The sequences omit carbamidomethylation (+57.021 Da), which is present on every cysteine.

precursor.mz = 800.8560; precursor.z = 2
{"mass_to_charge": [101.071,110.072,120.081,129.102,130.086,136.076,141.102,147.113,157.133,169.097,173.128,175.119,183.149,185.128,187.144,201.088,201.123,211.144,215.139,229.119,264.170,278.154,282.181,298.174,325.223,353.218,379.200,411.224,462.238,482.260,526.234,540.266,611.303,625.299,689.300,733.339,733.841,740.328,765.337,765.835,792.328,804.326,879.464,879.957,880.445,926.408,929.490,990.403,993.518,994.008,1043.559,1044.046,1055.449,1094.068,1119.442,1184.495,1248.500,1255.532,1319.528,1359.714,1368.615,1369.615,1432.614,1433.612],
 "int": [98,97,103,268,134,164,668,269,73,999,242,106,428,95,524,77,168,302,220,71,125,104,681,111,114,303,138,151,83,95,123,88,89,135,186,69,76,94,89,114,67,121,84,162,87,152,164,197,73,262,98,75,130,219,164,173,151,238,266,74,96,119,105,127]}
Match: APLAEEWDYM(+15.99)TMK (0.99)
Chemical formula: C71H105N15O23S2 | Theoretical neutral mass: 1599.6949 Da | Precursor mass error: +1.6 ppm | Explained intensity: 73% | Backbone bonds with an ion: 12 of 12 | Source protein: Amine oxidase [flavin-containing] B (Maob, Q8BW75) | Residues: 137-149 | Species: Mus musculus | Measured neutral mass: 1599.697 Da | Residues the ladder does not order: none
Explained peaks:
| m/z | ion |
|---|---|
| 129.102 | y1-H2O+ |
| 130.086 | y1-NH3+ |
| 136.076 | imm Y |
| 141.102 | a2+ |
| 147.113 | y1+ |
| 157.133 | internal-LA-CO |
| 169.097 | b2+ |
| 183.149 | internal-PL-CO |
| 185.128 | internal-LA |
| 201.088 | internal-AE |
| 211.144 | internal-PL |
| 264.170 | b3-H2O+ |
| 278.154 | y2+ |
| 282.181 | b3+ |
| 325.223 | a4+ |
| 353.218 | b4+ |
| 379.200 | y3+ |
| 411.224 | internal-PLAE |
| 462.238 | y4-CH4SO+ |
| 482.260 | b5+ |
| 526.234 | y4+ |
| 540.266 | internal-PLAEE |
| 611.303 | b6+ |
| 625.299 | y5-CH4SO+ |
| 689.300 | y5+ |
| 733.339 | y12-CH4SO++ |
| 733.841 | y12-CH4SO++ 13C |
| 740.328 | y6-CH4SO+ |
| 765.337 | y12++ |
| 765.835 | y12++ 13C |
| 804.326 | y6+ |
| 926.408 | y7-CH4SO+ |
| 990.403 | y7+ |
| 1055.449 | y8-CH4SO+ |
| 1119.442 | y8+ |
| 1184.495 | y9-CH4SO+ |
| 1248.500 | y9+ |
| 1255.532 | y10-CH4SO+ |
| 1319.528 | y10+ |
| 1368.615 | y11-CH4SO+ |
| 1369.615 | y11-CH4SO+ 13C |
| 1432.614 | y11+ |
| 1433.612 | y11+ 13C |

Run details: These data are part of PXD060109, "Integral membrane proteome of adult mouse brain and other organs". In terms of species, the sample is from Mus musculus. Experimental condition: genotype: wild type; material: lung; extract: integral membrane fraction (carbonate-extracted); time: adult. Proteins were digested with trypsin.